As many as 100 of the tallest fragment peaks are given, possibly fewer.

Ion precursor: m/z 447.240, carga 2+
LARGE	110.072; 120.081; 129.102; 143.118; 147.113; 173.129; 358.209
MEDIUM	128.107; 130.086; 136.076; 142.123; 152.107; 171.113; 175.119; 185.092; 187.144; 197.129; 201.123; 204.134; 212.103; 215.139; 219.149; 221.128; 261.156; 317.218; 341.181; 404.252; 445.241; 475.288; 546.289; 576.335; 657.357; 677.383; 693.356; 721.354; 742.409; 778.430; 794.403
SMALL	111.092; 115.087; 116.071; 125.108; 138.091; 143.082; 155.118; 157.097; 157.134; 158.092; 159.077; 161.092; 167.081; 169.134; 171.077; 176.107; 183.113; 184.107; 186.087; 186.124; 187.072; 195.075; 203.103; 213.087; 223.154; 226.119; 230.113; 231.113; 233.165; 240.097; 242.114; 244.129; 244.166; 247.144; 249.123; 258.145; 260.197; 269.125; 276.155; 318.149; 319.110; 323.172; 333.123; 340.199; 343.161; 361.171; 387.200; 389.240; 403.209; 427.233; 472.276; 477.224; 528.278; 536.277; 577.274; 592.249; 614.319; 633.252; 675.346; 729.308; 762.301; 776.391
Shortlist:
* VTFTSPNK (confidence 0.99)
Modifications: none
Chemical formula: C40H64N10O13
Matched intensity: 37%
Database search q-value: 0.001
Precursor neutral mass: 892.465 Da
Residues the ladder does not order: none
Annotated peaks: {"y1": 147.113, "y2": 261.156, "y3": 358.209, "y4": 445.241, "y5": 546.289, "y6": 693.356, "y7": 794.403, "b2": 201.123, "b5": 536.277, "y1-H2O": 129.102, "y1-NH3": 130.086, "y2-NH3": 244.129, "y3-H2O": 340.199, "y3-NH3": 341.181, "y4-H2O": 427.233, "y5-H2O": 528.278, "y6-H2O": 675.346, "y7-H2O": 776.391, "b2-H2O": 183.113, "a2": 173.129, "imm(F)": 120.081}

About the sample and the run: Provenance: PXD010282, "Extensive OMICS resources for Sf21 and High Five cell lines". Organisms in this study: Spodoptera frugiperda and Trichoplusia ni. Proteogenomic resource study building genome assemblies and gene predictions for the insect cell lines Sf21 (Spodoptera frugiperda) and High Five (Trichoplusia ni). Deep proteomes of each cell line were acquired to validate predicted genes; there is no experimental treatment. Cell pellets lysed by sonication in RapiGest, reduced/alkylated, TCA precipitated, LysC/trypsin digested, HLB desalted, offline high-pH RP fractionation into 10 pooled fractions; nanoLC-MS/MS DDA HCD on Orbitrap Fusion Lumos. Sample conditions: strain: Sf21; material: cells; extract: tryptic peptides, high pH reversed-phase prefractionated; method: MaxQuant Andromeda peak list, HCD FTMS. enzyme=trypsin. Where isotope peaks gave a fragment's charge, it was converted to its singly charged m/z.